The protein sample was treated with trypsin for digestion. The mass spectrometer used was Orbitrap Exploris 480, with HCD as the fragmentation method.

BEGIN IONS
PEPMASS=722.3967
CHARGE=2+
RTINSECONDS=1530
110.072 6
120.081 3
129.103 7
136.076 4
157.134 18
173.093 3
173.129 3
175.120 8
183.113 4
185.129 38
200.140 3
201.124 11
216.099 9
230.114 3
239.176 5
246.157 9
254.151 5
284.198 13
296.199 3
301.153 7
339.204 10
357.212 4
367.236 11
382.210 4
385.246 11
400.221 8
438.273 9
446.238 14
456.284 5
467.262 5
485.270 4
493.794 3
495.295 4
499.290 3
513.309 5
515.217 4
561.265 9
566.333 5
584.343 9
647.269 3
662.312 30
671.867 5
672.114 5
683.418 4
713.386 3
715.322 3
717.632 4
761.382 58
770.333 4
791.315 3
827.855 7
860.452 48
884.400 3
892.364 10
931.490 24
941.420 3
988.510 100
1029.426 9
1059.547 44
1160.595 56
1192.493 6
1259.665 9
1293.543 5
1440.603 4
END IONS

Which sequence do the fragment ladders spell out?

Precursor neutral mass is 1442.779 Da (m/z 722.3967, charge state 2+).

y fragments, read from the C-terminus, starting with one water and one proton (19.018):
y1 175.120: +156.102 = R
y2 246.157: +71.037 = A
y4 446.238: +200.081 = possibly A + E, or C + P
y5 561.265: +115.027 = D
y6 662.312: +101.047 = T
y7 761.382: +99.070 = V
y8 860.452: +99.070 = V
y9 931.490: +71.038 = A
y10 988.510: +57.020 = G
y11 1059.547: +71.037 = A
y12 1160.595: +101.048 = T
y13 1259.665: +99.070 = V
From: last y ion; to: whole peptide (MH+); difference: 184.12 = possibly A + L/I

Reading from the N-terminal end, the b series starts at a proton (1.007):
b2 185.129: +184.122 = possibly A + L/I
b3 284.198: +99.069 = V
b4 385.246: +101.048 = T
b5 456.284: +71.038 = A
b6 513.309: +57.025 = G
b7 584.343: +71.034 = A
b8 683.418: +99.075 = V

Putting the steps together: [184.122]VTAGAVVTD[200.081]AR. This is not a full sequence.

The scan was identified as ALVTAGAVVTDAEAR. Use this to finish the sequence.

- AL: calculated 184.121, observed 184.122
- AE: calculated 200.080, observed 200.081
The whole peptide comes to 1442.773 Da, against 1442.779 measured.

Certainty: 0.99
Peak labels:
157.134 a2
173.093 int TA
173.129 int VT-CO
175.120 y1
183.113 int VT-H2O
185.129 b2
201.124 int VT
230.114 int TAG
246.157 y2
284.198 b3
301.153 int TAGA
367.236 b4-H2O
385.246 b4
438.273 b5-H2O
446.238 y4
456.284 b5
495.295 b6-H2O
513.309 b6
561.265 y5
566.333 b7-H2O
584.343 b7
662.312 y6
683.418 b8
713.386 p-H2O++
761.382 y7
860.452 y8
931.490 y9
988.510 y10
1059.547 y11
1160.595 y12
1259.665 y13
Probable co-eluting peptide: TNANIDVFTYHTEGEGEDR/3 at m/z 723.33, with b2 216.099, y7 791.315, y8 892.364, y9 1029.426, y10 1192.493, y11 1293.543, y12 1440.603